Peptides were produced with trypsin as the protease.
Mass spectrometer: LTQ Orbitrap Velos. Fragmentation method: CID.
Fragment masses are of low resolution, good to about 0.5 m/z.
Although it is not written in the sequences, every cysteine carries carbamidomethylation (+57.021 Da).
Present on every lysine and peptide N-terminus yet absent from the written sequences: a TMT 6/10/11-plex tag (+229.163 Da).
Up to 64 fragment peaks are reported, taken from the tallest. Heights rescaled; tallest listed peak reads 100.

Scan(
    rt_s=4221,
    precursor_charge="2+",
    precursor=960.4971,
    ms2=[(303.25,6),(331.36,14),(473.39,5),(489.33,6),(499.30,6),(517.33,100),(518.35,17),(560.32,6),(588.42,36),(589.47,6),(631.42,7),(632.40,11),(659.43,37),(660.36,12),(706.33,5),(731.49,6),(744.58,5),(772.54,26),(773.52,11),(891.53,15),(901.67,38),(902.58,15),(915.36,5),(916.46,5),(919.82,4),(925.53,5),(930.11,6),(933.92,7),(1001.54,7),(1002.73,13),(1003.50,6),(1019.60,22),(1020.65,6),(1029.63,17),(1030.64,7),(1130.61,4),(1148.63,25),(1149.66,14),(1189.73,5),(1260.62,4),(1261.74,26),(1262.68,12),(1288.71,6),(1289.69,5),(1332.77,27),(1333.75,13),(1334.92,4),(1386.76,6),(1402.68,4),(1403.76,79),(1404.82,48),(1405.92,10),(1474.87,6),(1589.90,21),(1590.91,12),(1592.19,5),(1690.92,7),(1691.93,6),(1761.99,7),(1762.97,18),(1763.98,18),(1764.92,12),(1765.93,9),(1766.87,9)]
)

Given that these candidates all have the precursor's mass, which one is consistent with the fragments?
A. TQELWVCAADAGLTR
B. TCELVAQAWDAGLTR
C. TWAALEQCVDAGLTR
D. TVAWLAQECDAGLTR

TWAALEQCVDAGLTR, option C. In terms of matched b and y ions, the counts are 10 for A, 7 for B, 20 for C and 8 for D.

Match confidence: high
Identified fragments: 303.25 = a1, 331.36 = b1, 489.33 = a2, 517.33 = b2 or y5, 560.32 = a3, 588.42 = b3, 589.47 = b3+i, 632.40 = y6, 659.43 = b4, 660.36 = b4+i, 731.49 = y7, 744.58 = a5, 772.54 = b5, 773.52 = b5+i, 891.53 = y8, 901.67 = b6, 902.58 = b6+i, 1001.54 = y9-H2O, 1019.60 = y9, 1020.65 = y9+i, 1029.63 = b7, 1030.64 = b7+i, 1130.61 = y10-H2O, 1148.63 = y10, 1149.66 = y10+i, 1189.73 = b8, 1261.74 = y11, 1262.68 = y11+i, 1288.71 = b9, 1289.69 = b9+i, 1332.77 = y12, 1333.75 = y12+i, 1403.76 = y13, 1404.82 = y13+i, 1474.87 = b11, 1589.90 = y14, 1590.91 = y14+i